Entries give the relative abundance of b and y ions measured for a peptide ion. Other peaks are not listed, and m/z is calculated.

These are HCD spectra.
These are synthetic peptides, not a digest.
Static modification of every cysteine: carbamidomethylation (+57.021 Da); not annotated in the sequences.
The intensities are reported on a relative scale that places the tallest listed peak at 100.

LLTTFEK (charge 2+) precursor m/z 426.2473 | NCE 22
-----
mz=147.113 int=1 "y1",
mz=227.175 int=24 "b2",
mz=276.155 int=1 "y2",
mz=313.163 int=1 "y5²⁺",
mz=328.223 int=2 "b3",
mz=369.705 int=1 "y6²⁺",
mz=423.224 int=3 "y3",
mz=524.271 int=7 "y4",
mz=625.319 int=100 "y5",
mz=705.382 int=1 "b6",
mz=738.403 int=19 "y6"
-----

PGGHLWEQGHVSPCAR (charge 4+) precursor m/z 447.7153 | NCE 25
-----
mz=155.081 int=3 "b2",
mz=175.085 int=6 "b4²⁺",
mz=175.119 int=10 "y1",
mz=231.627 int=10 "b5²⁺",
mz=252.123 int=26 "y4²⁺",
mz=276.138 int=3 "y7³⁺",
mz=295.145 int=6 "y8³⁺",
mz=295.639 int=9 "y5²⁺",
mz=324.666 int=21 "b6²⁺",
mz=349.162 int=57 "b4",
mz=367.174 int=67 "b10³⁺",
mz=389.188 int=5 "b7²⁺",
mz=400.197 int=27 "b11³⁺",
mz=406.187 int=12 "y3",
mz=413.703 int=8 "y7²⁺",
mz=429.207 int=67 "b12³⁺",
mz=442.872 int=11 "y11³⁺",
mz=453.217 int=4 "b8²⁺",
mz=462.246 int=32 "b5",
mz=480.566 int=6 "y12³⁺",
mz=481.728 int=10 "b9²⁺",
mz=503.239 int=100 "y4",
mz=506.243 int=14 "y9²⁺",
mz=526.253 int=12 "y13³⁺",
mz=545.260 int=6 "y14³⁺",
mz=550.257 int=63 "b10²⁺",
mz=564.267 int=68 "y15³⁺",
mz=570.764 int=51 "y10²⁺",
mz=590.271 int=95 "y5",
mz=599.791 int=6 "b11²⁺",
mz=643.307 int=7 "b12²⁺",
mz=663.804 int=46 "y11²⁺",
mz=689.340 int=28 "y6",
mz=720.346 int=14 "y12²⁺",
mz=883.420 int=4 "y8",
mz=962.448 int=5 "b9"
-----

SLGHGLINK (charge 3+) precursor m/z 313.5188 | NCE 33
-----
mz=147.113 int=77 "y1",
mz=201.123 int=9 "b2",
mz=261.156 int=100 "y2",
mz=341.206 int=38 "y6²⁺",
mz=369.716 int=22 "y7²⁺",
mz=374.240 int=24 "y3",
mz=452.225 int=11 "b5",
mz=487.324 int=7 "y4",
mz=544.345 int=67 "y5",
mz=565.309 int=8 "b6",
mz=681.404 int=6 "y6"
-----

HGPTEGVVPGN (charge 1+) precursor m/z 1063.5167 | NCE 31
-----
mz=195.088 int=4 "b2",
mz=287.135 int=7 "y3",
mz=386.203 int=4 "y4",
mz=393.188 int=4 "b4",
mz=522.231 int=12 "b5",
mz=579.252 int=7 "b6",
mz=678.321 int=45 "b7",
mz=777.389 int=100 "b8",
mz=869.436 int=3 "y9",
mz=874.442 int=2 "b9",
mz=926.458 int=2 "y10",
mz=931.463 int=3 "b10"
-----

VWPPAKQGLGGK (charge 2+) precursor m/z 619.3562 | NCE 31
-----
mz=147.113 int=2 "y1",
mz=204.134 int=1 "y2",
mz=261.156 int=1 "y3",
mz=286.155 int=11 "b2",
mz=428.256 int=11 "y9²⁺",
mz=476.782 int=100 "y10²⁺",
mz=559.320 int=1 "y6",
mz=569.822 int=2 "y11²⁺",
mz=687.415 int=2 "y7",
mz=758.452 int=3 "y8",
mz=855.505 int=16 "y9",
mz=952.557 int=31 "y10"
-----

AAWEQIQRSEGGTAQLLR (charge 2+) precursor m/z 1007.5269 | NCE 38
-----
mz=143.081 int=4 "b2",
mz=175.119 int=100 "y1",
mz=288.203 int=10 "y2",
mz=329.161 int=38 "b3",
mz=401.287 int=10 "y3",
mz=458.203 int=33 "b4",
mz=586.262 int=21 "b5",
mz=594.328 int=4 "y11²⁺",
mz=600.383 int=5 "y5",
mz=699.346 int=15 "b6",
mz=714.900 int=4 "y13²⁺",
mz=758.452 int=9 "y7",
mz=778.929 int=28 "y14²⁺",
mz=815.473 int=54 "y8",
mz=843.450 int=3 "y15²⁺",
mz=944.516 int=20 "y9",
mz=983.506 int=12 "b8",
mz=1031.548 int=47 "y10",
mz=1199.580 int=15 "b10"
-----

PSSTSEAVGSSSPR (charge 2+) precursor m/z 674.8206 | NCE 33
-----
mz=175.119 int=5 "y1",
mz=185.092 int=40 "b2",
mz=272.124 int=15 "b3",
mz=272.172 int=8 "y2",
mz=359.204 int=8 "y3",
mz=373.172 int=10 "b4",
mz=446.236 int=6 "y4",
mz=460.204 int=5 "b5",
mz=533.268 int=14 "y5",
mz=589.246 int=7 "b6",
mz=590.289 int=100 "y6",
mz=660.284 int=15 "b7",
mz=689.358 int=55 "y7",
mz=759.352 int=7 "b8",
mz=760.395 int=68 "y8",
mz=889.437 int=40 "y9",
mz=976.469 int=57 "y10",
mz=1077.517 int=29 "y11",
mz=1164.549 int=54 "y12",
mz=1251.581 int=54 "y13"
-----

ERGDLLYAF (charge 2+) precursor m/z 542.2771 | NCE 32
-----
mz=166.086 int=76 "y1",
mz=237.123 int=35 "y2",
mz=286.145 int=2 "b5²⁺",
mz=286.151 int=2 "b2",
mz=342.687 int=2 "b6²⁺",
mz=400.187 int=2 "y3",
mz=424.219 int=1 "b7²⁺",
mz=458.199 int=14 "b4",
mz=571.283 int=25 "b5",
mz=684.367 int=100 "b6",
mz=847.431 int=78 "b7",
mz=918.468 int=32 "b8"
-----

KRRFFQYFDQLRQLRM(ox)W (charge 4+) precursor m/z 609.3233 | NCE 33
-----
mz=205.097 int=34 "y1",
mz=221.156 int=6 "b3²⁺",
mz=285.203 int=2 "b2",
mz=294.690 int=4 "b4²⁺",
mz=352.133 int=4 "y2",
mz=368.224 int=8 "b5²⁺",
mz=430.224 int=3 "b9³⁺",
mz=432.254 int=6 "b6²⁺",
mz=508.234 int=3 "y3",
mz=509.784 int=1 "y7²⁺",
mz=513.785 int=9 "b7²⁺",
mz=573.814 int=45 "y8²⁺",
mz=587.319 int=7 "b8²⁺",
mz=605.325 int=74 "b13³⁺",
mz=621.318 int=3 "y4",
mz=631.327 int=5 "y9²⁺",
mz=643.020 int=7 "b14³⁺",
mz=644.833 int=100 "b9²⁺",
mz=695.054 int=2 "b15³⁺",
mz=704.861 int=5 "y10²⁺",
mz=708.862 int=15 "b10²⁺",
mz=749.376 int=4 "y5",
mz=765.404 int=3 "b11²⁺",
mz=786.393 int=5 "y11²⁺"
-----

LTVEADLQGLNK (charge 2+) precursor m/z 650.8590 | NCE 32
-----
mz=147.113 int=10 "y1",
mz=215.139 int=93 "b2",
mz=261.156 int=43 "y2",
mz=314.207 int=4 "b3",
mz=374.240 int=10 "y3",
mz=429.738 int=1 "y8²⁺",
mz=431.261 int=70 "y4",
mz=443.250 int=10 "b4",
mz=494.259 int=1 "y9²⁺",
mz=514.287 int=2 "b5",
mz=543.793 int=5 "y10²⁺",
mz=559.320 int=27 "y5",
mz=594.317 int=1 "y11²⁺",
mz=629.314 int=5 "b6",
mz=672.404 int=41 "y6",
mz=742.398 int=2 "b7",
mz=787.431 int=46 "y7",
mz=858.468 int=99 "y8",
mz=870.457 int=1 "b8",
mz=927.478 int=2 "b9",
mz=987.511 int=100 "y9",
mz=1086.579 int=65 "y10",
mz=1187.627 int=15 "y11"
-----